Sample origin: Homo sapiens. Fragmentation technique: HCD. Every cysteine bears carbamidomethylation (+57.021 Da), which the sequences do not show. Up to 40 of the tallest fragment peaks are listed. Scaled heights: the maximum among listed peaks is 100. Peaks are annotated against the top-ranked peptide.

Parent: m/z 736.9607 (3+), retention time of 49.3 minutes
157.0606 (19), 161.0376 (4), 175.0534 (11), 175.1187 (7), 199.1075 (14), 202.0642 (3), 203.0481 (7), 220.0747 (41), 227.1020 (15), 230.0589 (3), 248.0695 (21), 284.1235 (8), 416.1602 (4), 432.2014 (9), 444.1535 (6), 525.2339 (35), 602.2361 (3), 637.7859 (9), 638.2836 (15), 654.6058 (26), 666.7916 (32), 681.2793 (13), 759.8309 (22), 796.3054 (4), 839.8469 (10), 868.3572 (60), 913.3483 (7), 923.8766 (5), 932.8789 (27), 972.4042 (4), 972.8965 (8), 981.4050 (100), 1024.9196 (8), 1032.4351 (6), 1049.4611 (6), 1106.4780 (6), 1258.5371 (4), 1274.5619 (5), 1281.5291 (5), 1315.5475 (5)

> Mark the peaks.
m/z 175.1187: y1+
m/z 681.2793: y5+
m/z 796.3054: y6+
m/z 1049.4611: y8+
m/z 525.2339: y8++
m/z 638.2836: y10++
m/z 666.7916: y11++
m/z 759.8309: y12++
m/z 839.8469: y13++
m/z 868.3572: y14++
m/z 932.8789: y15++
m/z 981.4050: y16++
m/z 654.6058: y16+++
m/z 1024.9196: y17++
m/z 248.0695: b2+
m/z 1032.4351: y8-NH3+
m/z 1258.5371: y10-NH3+
m/z 1315.5475: y11-NH3+
m/z 923.8766: y15-H2O++
m/z 972.4042: y16-H2O++
m/z 972.8965: y16-NH3++
m/z 230.0589: b2-H2O+
m/z 220.0747: a2+
m/z 199.1075: PE-CO internal
m/z 227.1020: PE internal
m/z 284.1235: PEG internal
m/z 444.1535: PEGC internal

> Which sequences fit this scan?
CSPEGCWGPEPRDCVSCR
Confidence in the match: 99%
Also possible: n/a